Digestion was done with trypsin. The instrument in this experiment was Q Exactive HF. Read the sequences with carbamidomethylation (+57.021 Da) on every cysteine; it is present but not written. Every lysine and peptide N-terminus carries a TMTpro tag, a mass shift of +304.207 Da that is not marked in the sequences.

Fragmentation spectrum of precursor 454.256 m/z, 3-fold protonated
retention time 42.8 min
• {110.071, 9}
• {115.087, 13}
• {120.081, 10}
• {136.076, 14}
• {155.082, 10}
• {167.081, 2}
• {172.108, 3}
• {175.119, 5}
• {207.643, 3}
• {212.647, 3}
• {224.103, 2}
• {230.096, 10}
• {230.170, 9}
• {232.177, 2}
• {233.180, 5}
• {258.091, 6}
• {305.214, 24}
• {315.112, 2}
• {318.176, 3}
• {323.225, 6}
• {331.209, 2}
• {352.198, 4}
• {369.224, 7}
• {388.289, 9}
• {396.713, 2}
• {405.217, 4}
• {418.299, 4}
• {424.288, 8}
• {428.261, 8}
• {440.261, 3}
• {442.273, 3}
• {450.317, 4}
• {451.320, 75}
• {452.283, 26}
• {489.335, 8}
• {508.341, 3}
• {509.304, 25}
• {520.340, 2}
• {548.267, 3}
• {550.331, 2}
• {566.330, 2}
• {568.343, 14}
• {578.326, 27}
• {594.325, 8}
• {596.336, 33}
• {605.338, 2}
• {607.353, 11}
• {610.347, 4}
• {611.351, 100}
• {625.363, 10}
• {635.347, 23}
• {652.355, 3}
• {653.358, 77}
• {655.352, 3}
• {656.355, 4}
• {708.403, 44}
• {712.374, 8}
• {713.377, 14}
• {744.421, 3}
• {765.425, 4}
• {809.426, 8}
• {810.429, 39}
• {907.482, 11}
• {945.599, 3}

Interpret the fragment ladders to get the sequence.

The precursor is at m/z 454.256, its charge is 3+, and its neutral mass is 1359.746 Da.

y-ion ladder, read starting at the C-terminus, from H2O plus a proton (19.018):
y1 451.320: +432.302 = K(+304.21)
y2 611.351: +160.031 = C(+57.02)
y3 708.403: +97.052 = P
y4 765.425: +57.022 = G
How far from the last y ion to MH+? 595.33 = possibly Q + Y, after taking off the terminal +304.21 (order not shown)

Starting from a proton (1.007), the b series reads from the N-terminus:
b1 452.283: +451.276 = F with the terminal +304.21
b2 509.304: +57.021 = G
b3 596.336: +87.032 = S
b4 653.358: +57.022 = G
From the last b ion to the whole peptide (MH+ - H2O): 689.38 = an unresolved gap

Match = FGSGPCK, mass (calc.) = 1359.747 Da.

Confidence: confident, 99%
Annotated peaks: 451.320 y(1), 611.351 y(2), 708.403 y(3), 765.425 y(4), 452.283 b(1), 509.304 b(2), 596.336 b(3), 653.358 b(4), 594.325 y(2)-NH3, 578.326 b(3)-H2O, 635.347 b(4)-H2O, 424.288 a(1), 568.343 a(3), 625.363 a(4), 155.082 GP internal, 230.096 PC-CO internal, 258.091 PC internal, 315.112 GPC internal, 120.081 immonium F, 305.214 cleaved tag